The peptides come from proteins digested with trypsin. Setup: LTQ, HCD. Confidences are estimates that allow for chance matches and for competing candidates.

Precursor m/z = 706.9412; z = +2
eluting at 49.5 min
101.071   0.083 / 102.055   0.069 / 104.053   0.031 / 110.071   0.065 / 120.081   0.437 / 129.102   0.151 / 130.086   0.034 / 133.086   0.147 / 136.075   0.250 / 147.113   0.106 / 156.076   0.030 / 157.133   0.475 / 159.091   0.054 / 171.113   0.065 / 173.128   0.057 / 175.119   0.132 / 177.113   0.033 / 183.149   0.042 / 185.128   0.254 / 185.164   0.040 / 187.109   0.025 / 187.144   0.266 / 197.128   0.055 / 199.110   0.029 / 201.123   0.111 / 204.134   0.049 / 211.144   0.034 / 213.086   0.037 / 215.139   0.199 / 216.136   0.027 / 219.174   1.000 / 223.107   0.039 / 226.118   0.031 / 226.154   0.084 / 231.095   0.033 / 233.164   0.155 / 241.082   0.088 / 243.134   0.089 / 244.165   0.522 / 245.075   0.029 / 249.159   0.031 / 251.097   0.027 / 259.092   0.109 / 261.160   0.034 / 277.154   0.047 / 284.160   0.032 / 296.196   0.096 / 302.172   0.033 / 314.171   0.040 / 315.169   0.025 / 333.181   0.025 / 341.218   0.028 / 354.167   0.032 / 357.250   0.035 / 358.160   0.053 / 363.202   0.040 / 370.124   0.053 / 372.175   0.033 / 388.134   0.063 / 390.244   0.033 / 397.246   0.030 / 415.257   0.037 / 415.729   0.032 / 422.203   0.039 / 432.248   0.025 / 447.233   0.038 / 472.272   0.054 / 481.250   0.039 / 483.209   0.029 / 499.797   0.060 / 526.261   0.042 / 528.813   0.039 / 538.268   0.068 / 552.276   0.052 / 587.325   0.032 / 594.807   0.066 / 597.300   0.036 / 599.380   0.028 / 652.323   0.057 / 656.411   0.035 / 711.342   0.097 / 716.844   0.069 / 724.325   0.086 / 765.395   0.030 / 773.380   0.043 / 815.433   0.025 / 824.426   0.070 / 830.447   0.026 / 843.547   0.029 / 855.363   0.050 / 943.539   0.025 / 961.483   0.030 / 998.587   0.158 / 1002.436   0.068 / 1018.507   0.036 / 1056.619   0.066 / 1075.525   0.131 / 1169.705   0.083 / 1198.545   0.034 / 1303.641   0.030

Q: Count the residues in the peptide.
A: 13 residues.

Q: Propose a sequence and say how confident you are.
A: TPQGPVHILLIPK
Assignment confidence: 90%
Could also be: none

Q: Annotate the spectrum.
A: 101.071 [immonium Q] | 110.071 [immonium H] | 129.102 [y_1-H2O] | 130.086 [y_1-NH3] | 147.113 [y_1] | 171.113 [a_2] | 199.110 [b_2] | 226.154 [y_2-H2O] | 244.165 [y_2] | 357.250 [y_3] | 415.729 [b_8²⁺] | 472.272 [b_9²⁺] | 528.813 [b_10²⁺] | 656.411 [y_12²⁺] | 830.447 [b_8] | 943.539 [b_9] | 1056.619 [b_10] | 1169.705 [b_11]

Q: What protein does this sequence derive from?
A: Adenylylsulfatase HINT1 (HINT1, Q8GUN2), residues 64 to 76 (shared; other genes: 1).

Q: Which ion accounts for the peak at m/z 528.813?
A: m/z 528.813 is identified as b_10²⁺, representing the first 10 residues (TPQGPVHILL), charge 2+.

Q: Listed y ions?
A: y1, y2, y3 and y12.

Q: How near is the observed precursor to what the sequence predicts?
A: The error is +9.0 ppm, given a calculated m/z of 706.9348.